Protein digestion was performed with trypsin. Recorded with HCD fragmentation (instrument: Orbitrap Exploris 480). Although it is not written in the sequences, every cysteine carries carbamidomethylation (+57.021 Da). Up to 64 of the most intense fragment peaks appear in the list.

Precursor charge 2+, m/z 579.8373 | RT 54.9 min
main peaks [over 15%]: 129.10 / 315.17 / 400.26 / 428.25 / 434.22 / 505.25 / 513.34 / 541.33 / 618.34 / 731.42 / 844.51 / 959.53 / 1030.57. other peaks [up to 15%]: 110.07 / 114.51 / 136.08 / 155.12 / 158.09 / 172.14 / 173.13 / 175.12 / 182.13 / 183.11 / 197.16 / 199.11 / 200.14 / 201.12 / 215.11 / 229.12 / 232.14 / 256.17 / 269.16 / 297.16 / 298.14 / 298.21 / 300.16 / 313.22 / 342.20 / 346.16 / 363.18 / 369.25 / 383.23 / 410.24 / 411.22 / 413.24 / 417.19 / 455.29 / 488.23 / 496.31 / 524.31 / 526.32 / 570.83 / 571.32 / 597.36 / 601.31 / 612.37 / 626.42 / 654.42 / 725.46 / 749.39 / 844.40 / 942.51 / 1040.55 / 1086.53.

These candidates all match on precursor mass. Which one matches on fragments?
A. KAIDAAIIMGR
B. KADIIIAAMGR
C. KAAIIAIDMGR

Selected: B, KADIIIAAMGR. Matched b and y ion counts: 10 for A, 16 for B and 6 for C.

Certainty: 99%
Annotation: y1-NH3+ 158.09, a2+ 172.14, y1+ 175.12, b2-H2O+ 182.13, b2-NH3+ 183.11, b2+ 200.14, int(DI-CO) 201.12, y2-NH3+ 215.11, int(DI) 229.12, y2+ 232.14, int(IAA) 256.17, b3-H2O+ 297.16, b3-NH3+ 298.14, int(IIA) 298.21, int(ADI) 300.16, b3+ 315.17, int(DII) 342.20, y3-NH3+ 346.16, y3+ 363.18, int(IIAA) 369.25, a4+ 400.26, b4-H2O+ 410.24, b4-NH3+ 411.22, int(ADII) 413.24, y4-NH3+ 417.19, b4+ 428.25, y4+ 434.22, int(DIII) 455.29, y5-NH3+ 488.23, y5+ 505.25, a5+ 513.34, b5-NH3+ 524.31, b5+ 541.33, parent-H2O++ 570.83, parent-NH3++ 571.32, y6-NH3+ 601.31, y6+ 618.34, a6+ 626.42, b6+ 654.42, b7+ 725.46, y7+ 731.42, y8+ 844.51, y9-NH3+ 942.51, y9+ 959.53, y10+ 1030.57